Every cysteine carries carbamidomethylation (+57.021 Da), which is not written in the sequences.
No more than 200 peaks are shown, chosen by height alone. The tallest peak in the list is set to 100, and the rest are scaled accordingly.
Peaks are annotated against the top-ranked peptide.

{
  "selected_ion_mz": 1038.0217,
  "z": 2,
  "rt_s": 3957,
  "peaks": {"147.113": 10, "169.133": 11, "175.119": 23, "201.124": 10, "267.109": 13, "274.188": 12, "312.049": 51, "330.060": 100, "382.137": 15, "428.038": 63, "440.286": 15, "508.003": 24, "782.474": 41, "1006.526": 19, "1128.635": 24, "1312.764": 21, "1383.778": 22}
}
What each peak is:
175.119,y1
1128.635,y9
1312.764,y11
1383.778,y12
267.109,b2
382.137,b3
Best hit: HEDM[+15.9949]YAAINELINKLER
Probability: 0.90
Next best: none found
Modifications: oxidation on M4
Elemental formula: C89H143N25O30S
Theoretical neutral mass: 2074.0153 Da
Error: +6.5 ppm
Share of listed intensity explained: 25%
From protein: YhbH sigma 54 modulator (yfiA, A6TCK4)
Protein positions: 65-81
Observed mass: 2074.029 Da
Stretches of unproven order: H1-E2, M4-Y5, A7-I8, N9-E16

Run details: The origin of the sample is Klebsiella pneumoniae. The proteins had been digested by trypsin. Acquisition instrument: TripleTOF 5600.